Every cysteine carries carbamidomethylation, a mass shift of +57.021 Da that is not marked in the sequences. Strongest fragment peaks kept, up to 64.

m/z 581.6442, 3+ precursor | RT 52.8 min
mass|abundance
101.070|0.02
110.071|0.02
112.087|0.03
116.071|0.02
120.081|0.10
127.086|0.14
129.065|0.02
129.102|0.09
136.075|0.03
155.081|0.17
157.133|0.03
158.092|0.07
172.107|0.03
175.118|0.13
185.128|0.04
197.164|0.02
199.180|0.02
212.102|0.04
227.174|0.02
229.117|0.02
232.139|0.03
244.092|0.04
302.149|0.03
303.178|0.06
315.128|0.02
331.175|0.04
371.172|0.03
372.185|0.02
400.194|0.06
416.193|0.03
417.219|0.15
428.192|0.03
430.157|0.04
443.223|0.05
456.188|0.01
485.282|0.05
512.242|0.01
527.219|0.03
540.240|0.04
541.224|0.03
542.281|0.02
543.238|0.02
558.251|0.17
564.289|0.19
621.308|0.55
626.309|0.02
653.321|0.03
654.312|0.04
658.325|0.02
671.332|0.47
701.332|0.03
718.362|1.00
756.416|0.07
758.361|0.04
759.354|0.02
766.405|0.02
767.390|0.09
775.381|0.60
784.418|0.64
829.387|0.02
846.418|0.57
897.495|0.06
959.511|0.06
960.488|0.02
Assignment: KNEADLLIAGPGFNAGR
Confidence: 99%
Close rivals: -
Chemical formula: C76H123N23O24
Theoretical neutral mass: 1741.9111 Da
Bond coverage: 14 of 16
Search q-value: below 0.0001
Measured neutral mass: 1741.911 Da
Assignments: y1 175.118, y2 232.139, y3 303.178, y4 417.219, y5 564.289, y6 621.308, y7 718.362, y8 775.381, y9 846.418, y10 959.511, b3 372.185, b4 443.223, b5 558.251, b6 671.332, b7 784.418, b8 897.495, y1-NH3 158.092, y4-NH3 400.194, y7-NH3 701.332, y8-NH3 758.361, y9-NH3 829.387, b5-H2O 540.240, b5-NH3 541.224, b6-H2O 653.321, b6-NH3 654.312, b7-H2O 766.405, b7-NH3 767.390, internal AG-CO 101.070, internal GP-CO 127.086, internal AG 129.065, internal GP 155.081, internal IA-CO 157.133, internal IA 185.128, internal LL-CO 199.180, internal GPG 212.102, internal LL 227.174, internal DL 229.117, internal NE 244.092, internal PGF 302.149, internal NEA 315.128, internal PGFN 416.193, internal NEAD 430.157, imm R-NH3 112.087, imm F 120.081

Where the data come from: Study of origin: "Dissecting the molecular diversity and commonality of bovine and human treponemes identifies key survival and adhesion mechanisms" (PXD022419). Sample conditions: material: cell pellet. Digestion of the proteins employed trypsin. Instrument: Q Exactive.